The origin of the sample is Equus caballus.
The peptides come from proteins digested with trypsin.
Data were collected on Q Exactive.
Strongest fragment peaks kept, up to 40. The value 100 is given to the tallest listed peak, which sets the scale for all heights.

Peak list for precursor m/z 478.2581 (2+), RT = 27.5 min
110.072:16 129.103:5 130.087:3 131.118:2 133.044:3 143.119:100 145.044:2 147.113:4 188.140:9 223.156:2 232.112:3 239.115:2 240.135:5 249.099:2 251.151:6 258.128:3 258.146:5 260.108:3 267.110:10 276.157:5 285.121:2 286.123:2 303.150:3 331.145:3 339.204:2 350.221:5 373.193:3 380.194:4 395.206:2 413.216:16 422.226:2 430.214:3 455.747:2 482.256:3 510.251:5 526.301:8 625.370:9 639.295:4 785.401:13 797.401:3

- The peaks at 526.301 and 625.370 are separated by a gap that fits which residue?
  gap=99.069; residue=valine (V); residue mass=99.068

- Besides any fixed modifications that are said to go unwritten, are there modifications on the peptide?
  Yes; carbamidomethylation on the N-terminus and carbamidomethylation on C2.

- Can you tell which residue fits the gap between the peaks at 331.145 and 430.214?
  It works out to 99.069, which fits valine (V) (residue mass 99.068).

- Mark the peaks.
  {"y1": 147.11, "y2": 276.16, "y3": 413.22, "y4": 526.30, "y5": 625.37, "y6": 785.40, "b2": 331.15, "b3": 430.21, "y1-H2O": 129.10, "y1-NH3": 130.09, "y2-H2O": 258.15, "y3-H2O": 395.21, "a1": 143.12, "a2": 303.15, "int LH-CO": 223.16, "int C[+57.0215]V-CO": 232.11, "int HE-CO": 239.12, "int HE-H2O": 249.10, "int LH": 251.15, "int C[+57.0215]V": 260.11, "int HE": 267.11, "int VLH": 350.22, "int C[+57.0215]VL": 373.19, "int LHE": 380.19, "int C[+57.0215]VLH": 510.25, "Imm-H": 110.07, "Imm-C(cam)": 133.04}

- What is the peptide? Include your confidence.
  1. [+57.0215]-LC[+57.0215]VLHEK (confidence 90%)

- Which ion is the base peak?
  Peak at m/z 143.119, assigned a1: the first residue (L), charge 1+, minus CO.

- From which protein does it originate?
  Albumin (ALB, P35747), residues 483 to 489; number of other genes with the same peptide: 2.

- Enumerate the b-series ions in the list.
  b2 and b3.

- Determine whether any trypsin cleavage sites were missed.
  It has none.